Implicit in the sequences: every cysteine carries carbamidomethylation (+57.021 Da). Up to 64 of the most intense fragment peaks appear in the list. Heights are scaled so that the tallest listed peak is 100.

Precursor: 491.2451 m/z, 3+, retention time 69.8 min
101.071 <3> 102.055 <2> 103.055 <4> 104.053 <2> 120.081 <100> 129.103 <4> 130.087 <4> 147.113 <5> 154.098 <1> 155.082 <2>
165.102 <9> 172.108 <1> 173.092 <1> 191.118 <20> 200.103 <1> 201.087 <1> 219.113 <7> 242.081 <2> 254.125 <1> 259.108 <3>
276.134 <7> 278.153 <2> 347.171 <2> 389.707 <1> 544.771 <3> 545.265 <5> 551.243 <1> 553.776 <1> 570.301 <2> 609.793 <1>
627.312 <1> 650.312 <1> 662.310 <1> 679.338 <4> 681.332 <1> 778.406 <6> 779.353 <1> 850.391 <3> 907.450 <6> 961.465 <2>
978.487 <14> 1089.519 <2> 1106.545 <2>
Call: FAFQAEVNRMMK [99%]
Modifications: none; Chemical formula: C65H102N18O17S2; Mass error: +1.6 ppm; Explained intensity: 87%; Bonds covered: 8 of 11; Protein's organism: Mus musculus; Neutral mass: 1470.713 Da; Order not fixed by the main ion series: F1-A2, N8-M10
Peaks accounted for: 101.071: Q immonium, 102.055: E immonium, 104.053: M immonium, 120.081: F immonium, 129.103: y1-H2O, 130.087: y1-NH3, 147.113: y1, 172.108: int. QA-CO, 173.092: int. AE-CO, 191.118: a2, 200.103: int. QA, 201.087: int. AE, 219.113: b2, 276.134: int. FQ, 278.153: y2, 347.171: int. AFQ, 389.707: y6++, 544.771: y9-H2O++, 545.265: y9-NH3++, 553.776: y9++, 627.312: y10++, 662.310: y5-NH3, 679.338: y5, 778.406: y6, 907.450: y7, 961.465: y8-NH3, 978.487: y8, 1089.519: y9-NH3, 1106.545: y9

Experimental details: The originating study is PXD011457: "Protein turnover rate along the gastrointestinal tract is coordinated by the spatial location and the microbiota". Material from Mus musculus was analysed. Recorded for this sample: fraction: SAX fraction pH 3. Proteins were subjected to digestion with trypsin. Peptides were fragmented with HCD.